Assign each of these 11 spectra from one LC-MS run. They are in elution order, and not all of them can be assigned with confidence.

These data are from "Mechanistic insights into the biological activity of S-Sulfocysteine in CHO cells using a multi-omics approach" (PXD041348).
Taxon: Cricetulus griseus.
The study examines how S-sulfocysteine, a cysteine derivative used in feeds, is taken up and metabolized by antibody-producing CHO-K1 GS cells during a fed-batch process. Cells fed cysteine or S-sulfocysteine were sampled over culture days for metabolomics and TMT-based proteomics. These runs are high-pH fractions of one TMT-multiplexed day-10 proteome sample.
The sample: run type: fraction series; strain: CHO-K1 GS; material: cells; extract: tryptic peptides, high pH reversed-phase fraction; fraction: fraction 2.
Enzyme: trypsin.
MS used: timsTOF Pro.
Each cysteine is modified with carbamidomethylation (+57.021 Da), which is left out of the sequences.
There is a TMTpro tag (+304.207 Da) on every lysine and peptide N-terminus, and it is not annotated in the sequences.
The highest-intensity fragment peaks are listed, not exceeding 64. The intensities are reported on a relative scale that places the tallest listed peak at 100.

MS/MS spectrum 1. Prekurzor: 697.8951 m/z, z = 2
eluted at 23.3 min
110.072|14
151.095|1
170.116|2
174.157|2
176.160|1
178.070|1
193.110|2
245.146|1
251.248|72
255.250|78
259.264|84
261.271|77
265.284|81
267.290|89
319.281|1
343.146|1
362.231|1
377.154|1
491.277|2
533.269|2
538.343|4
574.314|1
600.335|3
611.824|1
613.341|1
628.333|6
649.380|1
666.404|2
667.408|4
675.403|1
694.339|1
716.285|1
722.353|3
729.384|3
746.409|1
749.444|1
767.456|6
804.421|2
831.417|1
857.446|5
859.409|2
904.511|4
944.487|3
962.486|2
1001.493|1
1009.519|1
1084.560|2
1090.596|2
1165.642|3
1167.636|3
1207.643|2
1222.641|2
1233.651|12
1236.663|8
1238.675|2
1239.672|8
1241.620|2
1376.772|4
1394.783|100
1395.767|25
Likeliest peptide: GEHTQSK - strong, 90%
Theoretical neutral mass: 1393.7811 Da | Precursor mass error: -3.9 ppm | Cleavages seen: 6 of 6 | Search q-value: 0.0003 | Neutral mass: 1393.776 Da
Ion assignments: 110.072 = imm(H); 362.231 = b1; 491.277 = b2; 538.343 = y2; 600.335 = a3; 628.333 = b3; 649.380 = y3-NH3; 666.404 = y3; 729.384 = b4; 749.444 = y4-H2O; 767.456 = y4; 857.446 = b5; 904.511 = y5; 944.487 = b6; 1394.783 = precursor

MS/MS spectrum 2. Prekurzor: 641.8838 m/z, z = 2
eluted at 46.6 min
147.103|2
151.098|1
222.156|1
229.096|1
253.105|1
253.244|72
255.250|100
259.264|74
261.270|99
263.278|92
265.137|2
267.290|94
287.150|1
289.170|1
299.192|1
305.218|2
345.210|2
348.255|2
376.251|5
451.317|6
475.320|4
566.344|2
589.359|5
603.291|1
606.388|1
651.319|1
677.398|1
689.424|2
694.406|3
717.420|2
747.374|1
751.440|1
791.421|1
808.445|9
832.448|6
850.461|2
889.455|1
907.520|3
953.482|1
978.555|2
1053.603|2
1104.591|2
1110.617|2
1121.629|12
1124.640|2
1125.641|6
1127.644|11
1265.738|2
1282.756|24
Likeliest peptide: VAGGQDK - moderate, 65%; else VGAGQDK - very weak, 10%
The order of two neighbouring residues is in doubt.
Neutral mass: 1281.753 Da
Ion assignments, assuming the first: 451.317 = y1; 475.320 = b2; 566.344 = y2; 589.359 = b4; 689.424 = a5; 694.406 = y3; 717.420 = b5; 791.421 = y5-NH3; 808.445 = y5; 832.448 = b6; 1282.756 = precursor

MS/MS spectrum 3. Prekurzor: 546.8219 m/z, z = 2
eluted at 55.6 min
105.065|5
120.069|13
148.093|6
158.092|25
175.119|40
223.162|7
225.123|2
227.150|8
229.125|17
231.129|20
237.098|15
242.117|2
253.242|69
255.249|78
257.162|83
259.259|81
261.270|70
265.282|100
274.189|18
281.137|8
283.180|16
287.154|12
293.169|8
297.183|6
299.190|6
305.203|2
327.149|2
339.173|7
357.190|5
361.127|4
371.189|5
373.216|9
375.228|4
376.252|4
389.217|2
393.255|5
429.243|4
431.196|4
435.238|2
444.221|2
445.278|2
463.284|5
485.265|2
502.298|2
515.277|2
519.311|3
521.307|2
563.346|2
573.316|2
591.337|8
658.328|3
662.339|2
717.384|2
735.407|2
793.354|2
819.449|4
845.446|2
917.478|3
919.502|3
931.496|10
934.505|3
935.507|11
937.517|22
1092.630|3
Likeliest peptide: ASQLDVR - very strong, 99%
Theoretical neutral mass: 1091.6260 Da | Precursor mass error: +3.0 ppm | Cleavages seen: 6 of 6 | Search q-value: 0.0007 | Neutral mass: 1091.629 Da
Ion assignments: 158.092 = y1-NH3; 175.119 = y1; 257.162 = y2-NH3; 274.189 = y2; 376.252 = b1; 389.217 = y3; 445.278 = b2-H2O; 463.284 = b2; 485.265 = y4-NH3; 502.298 = y4; 563.346 = a3; 591.337 = b3; 717.384 = y6; 819.449 = b5; 1092.630 = precursor

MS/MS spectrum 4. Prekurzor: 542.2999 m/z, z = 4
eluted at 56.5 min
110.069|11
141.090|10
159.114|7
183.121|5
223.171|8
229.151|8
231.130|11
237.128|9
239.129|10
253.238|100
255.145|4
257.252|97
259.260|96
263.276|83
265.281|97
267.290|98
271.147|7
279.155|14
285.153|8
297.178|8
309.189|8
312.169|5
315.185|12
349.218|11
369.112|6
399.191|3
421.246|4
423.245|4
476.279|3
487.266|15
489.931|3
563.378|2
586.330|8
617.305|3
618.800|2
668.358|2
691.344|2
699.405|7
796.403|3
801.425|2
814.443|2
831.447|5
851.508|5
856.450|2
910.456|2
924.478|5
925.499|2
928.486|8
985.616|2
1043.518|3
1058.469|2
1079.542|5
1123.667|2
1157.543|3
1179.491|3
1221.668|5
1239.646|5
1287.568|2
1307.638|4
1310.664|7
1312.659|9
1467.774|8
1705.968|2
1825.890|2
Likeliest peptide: KRDDDNDLVASGPR - strong, 90%
Theoretical neutral mass: 2165.1686 Da | Precursor mass error: +0.9 ppm | Cleavages seen: 6 of 13 | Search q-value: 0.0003 | Neutral mass: 2165.170 Da
Ion assignments: 255.145 = y2-NH3; 285.153 = y6-NH3(2+); 312.169 = y3-NH3; 399.191 = y4-NH3; 487.266 = y5; 489.931 = b7(3+); 586.330 = y6; 668.358 = b6-NH3(2+); 699.405 = y7; 814.443 = y8; 831.447 = b9-H2O(2+); 910.456 = y9-H2O; 928.486 = y9; 1043.518 = y10; 1123.667 = b4; 1221.668 = b5-NH3; 1467.774 = b7

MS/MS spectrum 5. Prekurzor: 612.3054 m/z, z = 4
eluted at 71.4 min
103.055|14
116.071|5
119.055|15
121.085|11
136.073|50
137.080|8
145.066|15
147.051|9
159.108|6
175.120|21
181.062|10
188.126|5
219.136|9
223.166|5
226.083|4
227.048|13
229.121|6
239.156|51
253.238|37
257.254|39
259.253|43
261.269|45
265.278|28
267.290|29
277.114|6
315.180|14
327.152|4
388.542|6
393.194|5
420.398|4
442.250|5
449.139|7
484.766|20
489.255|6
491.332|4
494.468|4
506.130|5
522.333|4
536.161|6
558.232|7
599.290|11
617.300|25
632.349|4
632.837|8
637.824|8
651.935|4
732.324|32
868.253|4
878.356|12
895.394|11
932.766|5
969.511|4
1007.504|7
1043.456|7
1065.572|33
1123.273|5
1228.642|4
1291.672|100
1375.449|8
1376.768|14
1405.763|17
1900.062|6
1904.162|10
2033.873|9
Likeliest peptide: RPEHSGPPELFYDQNEAR - strong, 90%
Theoretical neutral mass: 2445.1998 Da | Precursor mass error: -3.0 ppm | Cleavages seen: 7 of 17 | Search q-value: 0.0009 | Neutral mass: 2445.192 Da
Ion assignments: 136.073 = imm(Y); 175.120 = y1; 484.766 = b6(2+); 599.290 = y5-H2O; 617.300 = y5; 637.824 = b9-NH3(2+); 732.324 = y6; 878.356 = y7-NH3; 895.394 = y7; 1065.572 = b7; 1291.672 = b9

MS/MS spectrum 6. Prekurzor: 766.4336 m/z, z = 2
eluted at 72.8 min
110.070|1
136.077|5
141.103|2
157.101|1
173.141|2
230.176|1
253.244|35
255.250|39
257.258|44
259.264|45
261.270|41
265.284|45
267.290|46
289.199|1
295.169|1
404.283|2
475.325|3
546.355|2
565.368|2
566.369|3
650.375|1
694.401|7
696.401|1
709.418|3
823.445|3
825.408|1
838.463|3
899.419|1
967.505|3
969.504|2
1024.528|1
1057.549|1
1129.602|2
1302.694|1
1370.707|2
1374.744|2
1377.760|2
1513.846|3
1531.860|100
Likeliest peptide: VAAYEEGGK - strong, 90%
Theoretical neutral mass: 1530.8539 Da | Precursor mass error: -0.8 ppm | Cleavages seen: 7 of 8 | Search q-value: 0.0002 | Neutral mass: 1530.853 Da
Ion assignments: 136.077 = imm(Y); 404.283 = b1; 475.325 = b2; 546.355 = b3; 565.368 = y3; 694.401 = y4; 709.418 = b4; 823.445 = y5; 838.463 = b5; 967.505 = b6; 969.504 = y6-NH3; 1024.528 = b7; 1057.549 = y7; 1531.860 = precursor

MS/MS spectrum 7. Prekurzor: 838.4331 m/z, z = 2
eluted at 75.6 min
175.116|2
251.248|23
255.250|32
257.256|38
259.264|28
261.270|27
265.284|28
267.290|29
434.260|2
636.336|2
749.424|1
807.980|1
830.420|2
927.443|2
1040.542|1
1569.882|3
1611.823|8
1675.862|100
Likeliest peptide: EMAINDCSK - strong, 90%
Theoretical neutral mass: 1674.8566 Da | Precursor mass error: -3.0 ppm | Cleavages seen: 3 of 8 | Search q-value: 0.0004 | Neutral mass: 1674.852 Da
Ion assignments: 434.260 = b1; 636.336 = b3; 749.424 = b4; 1040.542 = y6; 1675.862 = precursor

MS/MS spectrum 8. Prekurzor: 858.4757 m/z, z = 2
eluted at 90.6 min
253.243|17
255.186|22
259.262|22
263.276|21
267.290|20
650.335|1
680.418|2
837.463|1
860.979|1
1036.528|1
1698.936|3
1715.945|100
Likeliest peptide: ETDCLLTQK - moderate, 80%; else ETDCLITQK - very weak, 10%
Mass alone cannot separate the I and L versions.
Neutral mass: 1714.937 Da
Ion assignments, assuming the first: 650.335 = b3; 680.418 = y3; 1036.528 = b6; 1715.945 = precursor

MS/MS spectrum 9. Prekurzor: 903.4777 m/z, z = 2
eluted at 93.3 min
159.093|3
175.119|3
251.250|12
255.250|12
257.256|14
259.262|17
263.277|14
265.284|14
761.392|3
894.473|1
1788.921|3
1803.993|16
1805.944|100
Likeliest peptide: LQQQQDSLWAER - weak, 60%
Neutral mass: 1804.941 Da
Ion assignments: 159.093 = imm(W); 175.119 = y1; 761.392 = y6; 894.473 = precursor-H2O(2+); 1805.944 = precursor

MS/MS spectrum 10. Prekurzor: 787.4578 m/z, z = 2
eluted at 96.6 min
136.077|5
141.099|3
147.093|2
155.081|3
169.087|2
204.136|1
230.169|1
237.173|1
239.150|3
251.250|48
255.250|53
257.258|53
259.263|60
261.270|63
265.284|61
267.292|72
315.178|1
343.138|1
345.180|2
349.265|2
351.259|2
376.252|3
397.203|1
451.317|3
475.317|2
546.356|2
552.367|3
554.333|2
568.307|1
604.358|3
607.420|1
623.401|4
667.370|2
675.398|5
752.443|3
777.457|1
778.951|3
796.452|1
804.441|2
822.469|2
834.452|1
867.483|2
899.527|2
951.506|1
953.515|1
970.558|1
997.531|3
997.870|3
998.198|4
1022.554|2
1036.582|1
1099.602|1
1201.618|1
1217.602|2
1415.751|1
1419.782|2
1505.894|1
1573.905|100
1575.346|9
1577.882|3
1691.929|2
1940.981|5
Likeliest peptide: AVEAFEATK - strong, 90%
Theoretical neutral mass: 1572.9009 Da | Precursor mass error: +0.1 ppm | Cleavages seen: 8 of 8 | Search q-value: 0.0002 | Neutral mass: 1572.901 Da
Ion assignments: 376.252 = b1; 451.317 = y1; 475.317 = b2; 552.367 = y2; 604.358 = b3; 623.401 = y3; 675.398 = b4; 752.443 = y4; 778.951 = precursor-NH3(2+); 822.469 = b5; 899.527 = y5; 951.506 = b6; 953.515 = y6-NH3; 970.558 = y6; 1022.554 = b7; 1099.602 = y7; 1573.905 = precursor

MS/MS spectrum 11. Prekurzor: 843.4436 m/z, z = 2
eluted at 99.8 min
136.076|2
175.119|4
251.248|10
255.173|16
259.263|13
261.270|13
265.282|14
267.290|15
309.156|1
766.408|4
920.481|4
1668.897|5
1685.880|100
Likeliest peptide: NFAEPGSEVYLR - strong, 90%
Theoretical neutral mass: 1684.8745 Da | Precursor mass error: -1.1 ppm | Cleavages seen: 3 of 11 | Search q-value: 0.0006 | Neutral mass: 1684.873 Da
Ion assignments: 136.076 = imm(Y); 175.119 = y1; 766.408 = b4; 920.481 = b6; 1685.880 = precursor